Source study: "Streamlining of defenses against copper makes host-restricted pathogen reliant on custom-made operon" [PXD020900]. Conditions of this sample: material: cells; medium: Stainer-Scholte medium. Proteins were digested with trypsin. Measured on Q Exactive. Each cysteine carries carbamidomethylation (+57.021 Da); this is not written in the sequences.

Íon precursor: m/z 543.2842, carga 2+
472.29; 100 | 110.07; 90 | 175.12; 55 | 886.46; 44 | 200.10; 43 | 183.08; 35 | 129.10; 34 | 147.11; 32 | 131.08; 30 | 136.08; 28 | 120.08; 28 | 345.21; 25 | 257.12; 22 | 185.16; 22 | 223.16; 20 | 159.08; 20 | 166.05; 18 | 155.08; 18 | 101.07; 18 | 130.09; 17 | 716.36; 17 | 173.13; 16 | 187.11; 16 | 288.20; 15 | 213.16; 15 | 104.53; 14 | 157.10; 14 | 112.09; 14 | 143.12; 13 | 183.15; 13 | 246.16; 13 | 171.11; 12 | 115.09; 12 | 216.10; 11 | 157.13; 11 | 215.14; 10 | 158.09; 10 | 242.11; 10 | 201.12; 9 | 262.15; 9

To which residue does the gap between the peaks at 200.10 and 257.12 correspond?
Observed 57.02, residue mass 57.02, matched to glycine (G).

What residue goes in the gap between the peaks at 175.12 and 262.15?
The gap equals 87.03 and corresponds to serine (S), which has a residue mass of 87.03.

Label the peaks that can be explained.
{"y1 +R": 175.12, "y2 +S": 262.15, "y4 +PI": 472.29, "y6 +ED": 716.36, "y8 +GI": 886.46, "b2 +AQ": 200.10, "b3 +G": 257.12, "y1-NH3": 158.09, "b2-NH3": 183.08, "Imm-Q": 101.07, "Imm-R-NH3": 112.09}

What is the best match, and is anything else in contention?
AQGIEDPISR 0.99

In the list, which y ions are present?
y1, y2, y4, y6 and y8.

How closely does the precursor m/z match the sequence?
By calculation the m/z is 543.2829, which means an error of +2.4 ppm.

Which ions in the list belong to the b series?
b2 and b3.

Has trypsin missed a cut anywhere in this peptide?
No site was missed.